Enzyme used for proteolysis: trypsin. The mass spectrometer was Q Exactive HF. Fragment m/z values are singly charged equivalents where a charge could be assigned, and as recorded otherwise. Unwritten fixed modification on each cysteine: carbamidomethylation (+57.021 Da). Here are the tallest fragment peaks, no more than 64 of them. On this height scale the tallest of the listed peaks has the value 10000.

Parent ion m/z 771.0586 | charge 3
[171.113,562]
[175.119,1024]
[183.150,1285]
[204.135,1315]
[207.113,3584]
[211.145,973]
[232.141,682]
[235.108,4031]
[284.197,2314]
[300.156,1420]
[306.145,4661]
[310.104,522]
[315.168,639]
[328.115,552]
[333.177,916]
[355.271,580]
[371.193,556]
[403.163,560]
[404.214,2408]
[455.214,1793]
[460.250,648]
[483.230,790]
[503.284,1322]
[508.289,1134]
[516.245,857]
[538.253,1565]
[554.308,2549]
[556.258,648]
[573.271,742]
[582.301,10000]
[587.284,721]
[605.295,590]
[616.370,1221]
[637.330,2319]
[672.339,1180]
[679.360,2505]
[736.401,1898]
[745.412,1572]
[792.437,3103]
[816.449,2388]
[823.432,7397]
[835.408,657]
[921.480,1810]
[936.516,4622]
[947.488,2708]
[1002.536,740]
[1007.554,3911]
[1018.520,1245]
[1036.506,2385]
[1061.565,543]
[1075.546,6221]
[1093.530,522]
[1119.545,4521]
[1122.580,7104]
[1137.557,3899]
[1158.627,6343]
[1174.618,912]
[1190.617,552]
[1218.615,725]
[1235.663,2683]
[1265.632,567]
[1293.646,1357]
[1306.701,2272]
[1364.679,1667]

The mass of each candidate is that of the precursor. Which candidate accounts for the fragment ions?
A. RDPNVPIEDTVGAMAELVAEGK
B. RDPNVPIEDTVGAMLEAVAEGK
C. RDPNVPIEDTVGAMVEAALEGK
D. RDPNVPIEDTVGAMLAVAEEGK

(A)
Number of matched b and y ions: 20 for A, 18 for B, 16 for C and 16 for D.

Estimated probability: 0.99
Peak assignments:
int VA: 171.11
int PI-CO: 183.15
y2: 204.14
int PI: 211.15
int LVA: 284.20
int VAE: 300.16
y3-H2O: 315.17
y3: 333.18
int AMAE: 403.16
y4: 404.21
int PIED: 455.21
b4: 483.23
y5: 503.28
a5: 554.31
b5: 582.30
y6: 616.37
b6: 679.36
y7: 745.41
b7: 792.44
y8: 816.45
b8: 921.48
y9: 947.49
y10: 1018.52
b9: 1036.51
y11: 1075.55
b10-H2O: 1119.55
b10: 1137.56
y12: 1174.62
b11-H2O: 1218.62
b12: 1293.65
b13: 1364.68